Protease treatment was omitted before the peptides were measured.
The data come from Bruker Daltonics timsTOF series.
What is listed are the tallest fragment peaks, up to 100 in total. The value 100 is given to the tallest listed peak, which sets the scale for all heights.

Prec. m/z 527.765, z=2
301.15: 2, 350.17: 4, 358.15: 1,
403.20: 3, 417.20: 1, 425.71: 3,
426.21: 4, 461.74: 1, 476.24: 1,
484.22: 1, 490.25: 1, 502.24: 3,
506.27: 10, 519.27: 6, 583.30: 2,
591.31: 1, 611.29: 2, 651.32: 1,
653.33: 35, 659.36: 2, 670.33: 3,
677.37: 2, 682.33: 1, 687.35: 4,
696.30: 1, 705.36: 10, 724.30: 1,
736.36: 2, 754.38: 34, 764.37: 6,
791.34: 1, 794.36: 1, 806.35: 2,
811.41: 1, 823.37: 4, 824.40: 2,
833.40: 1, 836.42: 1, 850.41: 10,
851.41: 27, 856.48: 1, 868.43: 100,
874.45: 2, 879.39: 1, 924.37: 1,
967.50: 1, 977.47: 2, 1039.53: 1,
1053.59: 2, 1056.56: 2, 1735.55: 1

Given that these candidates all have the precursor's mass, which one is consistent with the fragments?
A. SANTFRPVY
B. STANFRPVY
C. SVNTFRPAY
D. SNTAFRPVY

C
Matching the b and y ions to the spectrum gives 1 for A, 1 for B, 8 for C and 1 for D.

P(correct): 99%
Explained peaks:
b(3)+	301.15
y(3)+	350.17
y(7)-H2O++	425.71
y(7)-NH3++	426.21
y(4)+	506.27
internal NTFR	519.27
y(5)+	653.33
a(6)+	677.37
b(6)-H2O+	687.35
b(6)+	705.36
y(6)-H2O+	736.36
y(6)+	754.38
y(7)-H2O+	850.41
y(7)-NH3+	851.41
y(7)+	868.43
y(8)+	967.50